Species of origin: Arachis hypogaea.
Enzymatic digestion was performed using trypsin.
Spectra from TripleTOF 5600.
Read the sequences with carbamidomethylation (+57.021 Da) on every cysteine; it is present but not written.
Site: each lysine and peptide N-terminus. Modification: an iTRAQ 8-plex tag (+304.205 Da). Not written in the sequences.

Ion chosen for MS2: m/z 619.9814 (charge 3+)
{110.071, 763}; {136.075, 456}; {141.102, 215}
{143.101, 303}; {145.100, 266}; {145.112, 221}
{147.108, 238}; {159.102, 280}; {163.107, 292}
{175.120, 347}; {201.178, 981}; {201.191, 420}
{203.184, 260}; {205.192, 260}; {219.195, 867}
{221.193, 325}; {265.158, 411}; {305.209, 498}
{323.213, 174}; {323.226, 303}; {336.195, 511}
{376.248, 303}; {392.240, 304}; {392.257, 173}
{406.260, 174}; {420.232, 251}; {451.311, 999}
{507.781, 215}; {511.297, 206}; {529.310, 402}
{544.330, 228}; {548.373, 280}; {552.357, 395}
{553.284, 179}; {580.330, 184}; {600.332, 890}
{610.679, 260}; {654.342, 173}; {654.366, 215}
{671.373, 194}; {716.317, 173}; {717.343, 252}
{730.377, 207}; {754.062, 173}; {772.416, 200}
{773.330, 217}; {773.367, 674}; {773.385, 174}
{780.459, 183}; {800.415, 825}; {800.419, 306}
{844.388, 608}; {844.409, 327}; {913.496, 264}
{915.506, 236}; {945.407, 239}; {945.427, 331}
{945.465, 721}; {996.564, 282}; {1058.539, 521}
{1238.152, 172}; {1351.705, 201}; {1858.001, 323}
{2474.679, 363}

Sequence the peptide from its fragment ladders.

Precursor record: m/z 619.9814 | charge 3+ | neutral mass 1856.922 Da.

Here is the y series, read from the C-terminus and starting from water plus a proton (19.018):
y1 175.120: +156.102 = R
y(n) 773.367: +598.247 = an unread stretch
y(n) 844.388: +71.021 = A
y(n) 945.427: +101.039 = T
How far from the last y ion to MH+? 912.50 = an unread stretch

The b ladder begins at 1.007 (a proton) and is read from the N-terminus:
b1 392.240: +391.233 = S with the terminal +304.21
b2 529.310: +137.070 = H
b3 600.332: +71.022 = A
b4 671.373: +71.041 = A
b5 800.419: +129.046 = E
b6 913.496: +113.077 = L/I

The steps fix SHAAELTA{598.247}R, where a mass stands for residues that they leave open. Read L as L or I.

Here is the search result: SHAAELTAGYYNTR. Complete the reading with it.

GYYNT weighs 598.239, for the gap of 598.247.
Peptide mass: 1856.932 Da (calculated).

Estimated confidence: confident
Fragment assignments: 175.120 [y1+] | 773.367 [y6+] | 844.388 [y7+] | 945.427 [y8+] | 1058.539 [y9+] | 392.240 [b1+] | 529.310 [b2+] | 265.158 [b2++] | 600.332 [b3+] | 671.373 [b4+] | 336.195 [b4++] | 800.419 [b5+] | 913.496 [b6+] | 507.781 [b7++] | 511.297 [b2-H2O+] | 110.071 [Imm-H] | 136.075 [Imm-Y]